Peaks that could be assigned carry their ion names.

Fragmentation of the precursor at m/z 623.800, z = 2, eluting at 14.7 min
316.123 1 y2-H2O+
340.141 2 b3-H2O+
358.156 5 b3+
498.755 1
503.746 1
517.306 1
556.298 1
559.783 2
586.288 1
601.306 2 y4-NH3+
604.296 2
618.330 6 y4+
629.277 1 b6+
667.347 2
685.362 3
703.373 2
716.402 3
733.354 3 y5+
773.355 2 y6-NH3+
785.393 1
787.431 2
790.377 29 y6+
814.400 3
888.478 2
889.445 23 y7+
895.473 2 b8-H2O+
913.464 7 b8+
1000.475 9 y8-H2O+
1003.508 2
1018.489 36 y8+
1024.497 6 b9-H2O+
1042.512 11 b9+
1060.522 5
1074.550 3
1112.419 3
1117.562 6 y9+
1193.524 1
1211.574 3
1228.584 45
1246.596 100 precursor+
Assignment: EVEVGDRKEW
Confidence in the match: 0.99
Modified residues: none
Formula: C54H83N15O19
Intensity explained: 73%
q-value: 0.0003

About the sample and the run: In terms of species, the sample is from Homo sapiens. Sample details: material: pleural effusion cells; clinical group: epithelioid malignant pleural mesothelioma; extract: HLA class I peptides (W6/32 immunoprecipitation). Peptides analyzed as is, no protease digest. The experiment used Bruker Daltonics timsTOF series as its mass spectrometer.